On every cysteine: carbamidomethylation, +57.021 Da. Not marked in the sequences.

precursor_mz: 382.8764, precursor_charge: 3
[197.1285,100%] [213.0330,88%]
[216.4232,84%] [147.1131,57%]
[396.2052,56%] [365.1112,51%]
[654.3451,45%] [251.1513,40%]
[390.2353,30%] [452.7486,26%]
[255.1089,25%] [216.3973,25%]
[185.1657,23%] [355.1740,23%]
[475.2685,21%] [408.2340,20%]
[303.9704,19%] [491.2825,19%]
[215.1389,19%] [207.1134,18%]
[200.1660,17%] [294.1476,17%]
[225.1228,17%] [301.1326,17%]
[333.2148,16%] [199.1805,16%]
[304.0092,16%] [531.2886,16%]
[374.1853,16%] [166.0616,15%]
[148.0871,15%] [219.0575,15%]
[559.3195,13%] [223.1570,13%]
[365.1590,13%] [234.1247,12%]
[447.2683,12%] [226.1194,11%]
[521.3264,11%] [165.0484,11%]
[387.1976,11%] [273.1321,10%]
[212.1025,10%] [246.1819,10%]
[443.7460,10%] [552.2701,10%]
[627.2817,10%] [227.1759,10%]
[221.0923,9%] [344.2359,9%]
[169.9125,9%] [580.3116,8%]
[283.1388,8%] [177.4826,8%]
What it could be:
- ELLHYTGSVK - 99%
Mods: none
Theoretical neutral mass: 1145.6081 Da
Explained intensity: 28%
Bonds covered: 8 of 9
From protein: L-threonine ammonia-lyase (LOC100331665, A0AC58H3C9)
Position in protein: 304-313
Protein's organism: Danio rerio
Residues the ladder does not order: E1-L2
Identified fragments: 147.1131 is y1, 246.1819 is y2, 333.2148 is y3, 390.2353 is y4, 491.2825 is y5, 654.3451 is y6, 396.2052 is y7^2, 452.7486 is y8^2, 387.1976 is y7-18^2, 443.7460 is y8-18^2, 225.1228 is b2-18, 475.2685 is b4-18, 215.1389 is a2

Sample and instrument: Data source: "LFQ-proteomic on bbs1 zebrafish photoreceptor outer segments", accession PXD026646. In terms of species, the sample is from Danio rerio. Conditions of this sample: material: photoreceptor outer segments (retina); genotype: bbs1 knockout; time: adult, 5 months; extract: sucrose gradient enriched outer segments. Protein cleavage by trypsin. Fragmentation: HCD; instrument: Q Exactive HF.